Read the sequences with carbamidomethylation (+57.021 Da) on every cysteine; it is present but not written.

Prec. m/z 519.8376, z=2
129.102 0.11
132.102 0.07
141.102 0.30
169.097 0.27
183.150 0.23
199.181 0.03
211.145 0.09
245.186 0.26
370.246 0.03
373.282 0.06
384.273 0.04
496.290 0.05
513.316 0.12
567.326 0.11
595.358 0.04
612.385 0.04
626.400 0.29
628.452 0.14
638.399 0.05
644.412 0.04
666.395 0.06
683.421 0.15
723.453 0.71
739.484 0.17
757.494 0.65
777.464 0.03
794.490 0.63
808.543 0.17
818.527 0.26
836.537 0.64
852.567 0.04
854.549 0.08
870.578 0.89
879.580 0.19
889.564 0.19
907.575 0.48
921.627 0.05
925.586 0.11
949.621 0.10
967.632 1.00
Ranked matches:
  APIERVKLL (prob. 80%)
  APIERVKIL (prob. 20%)
I/L variants: identical fragment masses.
Neutral mass: 1037.661 Da
Annotation under the best match: 132.10 y1, 141.10 a2, 169.10 b2, 183.15 int. PI-CO, 211.15 int. PI, 245.19 y2, 370.25 y6-H2O^2, 373.28 y3, 384.27 int. RVK, 496.29 int. PIER, 513.32 int. ERVK, 567.33 b5, 595.36 int. PIERV, 628.45 y5, 638.40 a6, 666.40 b6, 723.45 int. PIERVK, 739.48 y6-H2O, 757.49 y6, 777.46 b7-NH3, 794.49 b7, 852.57 y7-H2O, 870.58 y7, 879.58 a8, 889.56 b8-H2O, 907.58 b8, 949.62 y8-H2O, 967.63 y8

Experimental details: Biological source: Caenorhabditis elegans. Recorded for this sample: strain: syp-4::ha(ie29); gfp::cosa-1(meIs8); genotype: HA-tagged SYP-4, GFP-tagged COSA-1; material: meiotic nuclei from germline; time: young adult (48 hours after L1); medium: peptone-enriched nematode growth medium with E. coli OP50; treatment: bait: anti-HA antibody (SYP-4::HA); extract: anti-HA immunoprecipitation, in-gel digestion. Proteins were digested with chymotrypsin.